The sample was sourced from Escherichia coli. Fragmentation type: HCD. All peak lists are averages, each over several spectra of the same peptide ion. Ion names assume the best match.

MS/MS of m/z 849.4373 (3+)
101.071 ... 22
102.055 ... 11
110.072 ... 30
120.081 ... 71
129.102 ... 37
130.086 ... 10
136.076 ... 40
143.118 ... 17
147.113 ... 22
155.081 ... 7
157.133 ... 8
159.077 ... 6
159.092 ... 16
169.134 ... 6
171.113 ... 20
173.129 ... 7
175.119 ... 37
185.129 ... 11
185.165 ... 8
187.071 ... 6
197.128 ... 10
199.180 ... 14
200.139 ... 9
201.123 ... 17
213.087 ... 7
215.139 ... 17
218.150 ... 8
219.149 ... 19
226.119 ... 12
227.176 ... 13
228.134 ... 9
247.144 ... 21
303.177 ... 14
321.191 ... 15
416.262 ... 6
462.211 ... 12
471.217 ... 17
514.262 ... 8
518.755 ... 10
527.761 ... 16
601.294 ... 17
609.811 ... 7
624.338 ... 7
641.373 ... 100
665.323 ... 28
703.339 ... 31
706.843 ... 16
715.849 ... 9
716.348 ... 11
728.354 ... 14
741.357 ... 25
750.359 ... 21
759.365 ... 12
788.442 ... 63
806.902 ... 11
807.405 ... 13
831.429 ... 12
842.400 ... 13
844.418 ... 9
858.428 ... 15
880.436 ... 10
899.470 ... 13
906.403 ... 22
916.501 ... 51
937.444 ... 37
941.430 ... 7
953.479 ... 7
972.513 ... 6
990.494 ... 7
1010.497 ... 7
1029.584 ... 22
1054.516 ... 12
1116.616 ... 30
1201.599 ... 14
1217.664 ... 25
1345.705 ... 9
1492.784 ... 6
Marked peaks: 101.071 (immonium Q); 110.072 (immonium H); 120.081 (immonium F); 159.077 (b2); 173.129 (int(SL-CO)); 175.119 (y1); 197.128 (int(TL-H2O)); 201.123 (int(SL)); 215.139 (int(TL)); 226.119 (int(PQ)); 303.177 (y2); 321.191 (y5 2+); 416.262 (y3); 462.211 (b8-H2O 2+); 471.217 (b8 2+); 518.755 (b9-H2O 2+); 527.761 (b9 2+); 601.294 (b10 2+); 641.373 (y5); 665.323 (b11 2+); 706.843 (b12-H2O 2+); 715.849 (b12 2+); 716.348 (b12 2+ isotope); 750.359 (b13-H2O 2+); 759.365 (b13 2+); 788.442 (y6); 806.902 (b14-H2O 2+); 807.405 (b14-H2O 2+ isotope); 899.470 (y7-NH3); 916.501 (y7); 941.430 (b8); 953.479 (b16 2+); 1029.584 (y8); 1054.516 (b9); 1116.616 (y9); 1217.664 (y10); 1492.784 (y12)
Leading candidate: TGFHM(+15.99)LHTLFQTSLQFPQIQR (99%)
Cleavages seen: 13 of 20
Protein match: Fumarate reductase flavoprotein subunit (frdA, P00363)
Residues whose order the peaks leave open: T1-G2, F3-T8, P17-Q18